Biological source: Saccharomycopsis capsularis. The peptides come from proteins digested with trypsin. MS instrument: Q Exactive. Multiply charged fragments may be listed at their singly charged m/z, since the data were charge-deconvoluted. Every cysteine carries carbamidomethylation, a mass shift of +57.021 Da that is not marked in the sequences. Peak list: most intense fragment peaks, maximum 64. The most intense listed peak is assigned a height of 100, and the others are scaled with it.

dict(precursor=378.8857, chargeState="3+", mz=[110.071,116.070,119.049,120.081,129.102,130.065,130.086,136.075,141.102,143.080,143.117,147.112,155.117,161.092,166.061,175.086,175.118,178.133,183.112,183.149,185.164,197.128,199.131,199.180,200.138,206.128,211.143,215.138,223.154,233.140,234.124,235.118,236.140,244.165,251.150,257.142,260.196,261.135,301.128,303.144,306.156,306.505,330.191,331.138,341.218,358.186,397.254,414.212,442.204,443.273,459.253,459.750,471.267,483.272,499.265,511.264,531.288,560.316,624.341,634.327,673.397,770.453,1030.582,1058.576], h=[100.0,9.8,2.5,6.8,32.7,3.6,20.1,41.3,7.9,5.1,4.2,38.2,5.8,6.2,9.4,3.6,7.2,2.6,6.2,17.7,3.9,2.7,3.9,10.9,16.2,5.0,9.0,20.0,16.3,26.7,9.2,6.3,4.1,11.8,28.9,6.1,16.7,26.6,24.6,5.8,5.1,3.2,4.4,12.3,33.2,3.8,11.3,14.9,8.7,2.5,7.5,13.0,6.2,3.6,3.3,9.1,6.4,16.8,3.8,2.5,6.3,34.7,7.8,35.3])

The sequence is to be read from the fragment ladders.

The precursor at m/z 378.8857, charge 3+, has a neutral mass of 1133.635 Da.

y-ion series, C-terminus onward, starting at 19.018 (water plus a proton):
y1 147.112: +128.094 = K
y2 260.196: +113.084 = L/I
y3 397.254: +137.058 = H
y4 560.316: +163.062 = Y
y5 673.397: +113.081 = L/I
y6 770.453: +97.056 = P
From the last y ion to the whole peptide (MH+): 364.19 = a gap of unknown composition

Reading, N- to C-terminus: (364.19 Da)PLYHLK (unresolved stretches are given as masses). Read L as L or I.

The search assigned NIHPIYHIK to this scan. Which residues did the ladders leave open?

Gap 364.19 -> NIH (364.186)
Its calculated mass is 1133.635 Da, and the precursor gives 1133.635.

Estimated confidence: 99%
Peak assignments: H immonium at 110.071 | y1-H2O at 129.102 | y1-NH3 at 130.086 | Y immonium at 136.075 | y1 at 147.112 | y3++ at 199.131 | a2 at 200.138 | y2 at 260.196 | y3 at 397.254 | internal IYH at 414.212 | internal HPIY at 511.264 | y4 at 560.316 | y5 at 673.397 | y6 at 770.453